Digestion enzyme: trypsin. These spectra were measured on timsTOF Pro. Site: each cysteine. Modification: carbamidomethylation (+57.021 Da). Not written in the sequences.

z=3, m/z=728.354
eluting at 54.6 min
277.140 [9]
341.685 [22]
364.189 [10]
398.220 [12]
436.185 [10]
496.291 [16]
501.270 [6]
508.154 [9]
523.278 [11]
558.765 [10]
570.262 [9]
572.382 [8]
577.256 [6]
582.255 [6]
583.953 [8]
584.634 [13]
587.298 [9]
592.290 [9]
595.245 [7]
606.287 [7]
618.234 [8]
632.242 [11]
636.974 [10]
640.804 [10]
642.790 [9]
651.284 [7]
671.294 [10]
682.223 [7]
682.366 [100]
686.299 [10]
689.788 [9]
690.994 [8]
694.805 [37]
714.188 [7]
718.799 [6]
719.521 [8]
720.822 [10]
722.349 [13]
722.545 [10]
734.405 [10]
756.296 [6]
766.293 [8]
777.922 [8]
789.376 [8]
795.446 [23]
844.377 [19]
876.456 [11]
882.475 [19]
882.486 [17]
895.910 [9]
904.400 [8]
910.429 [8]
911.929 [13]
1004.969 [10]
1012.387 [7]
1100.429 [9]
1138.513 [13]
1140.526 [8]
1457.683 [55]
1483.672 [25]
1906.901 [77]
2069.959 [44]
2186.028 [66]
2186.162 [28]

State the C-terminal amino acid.
Arginine, i.e. R.

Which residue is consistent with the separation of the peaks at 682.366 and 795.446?
Gap 113.080: leucine or isoleucine (L/I), residue mass 113.084.

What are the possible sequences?
LYSLEKEDCYSIGEIAHR
Estimated confidence: very high

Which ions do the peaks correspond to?
341.685 is y6 2+, 364.189 is b3, 398.220 is y7 2+, 496.291 is y4, 523.278 is y9 2+, 651.284 is b10 2+, 682.366 is y6, 686.299 is b11-NH3 2+, 694.805 is b11 2+, 722.349 is p-H2O 3+, 734.405 is b6, 789.376 is y13 2+, 795.446 is y7, 844.377 is b14 2+, 882.475 is y8, 910.429 is y15 2+, 1004.969 is b17 2+, 1138.513 is b9, 1483.672 is b12-H2O, 1906.901 is y16, 2069.959 is y17

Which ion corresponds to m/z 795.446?
It is y7 at m/z 795.446: the last 7 residues (IGEIAHR), charge 1+.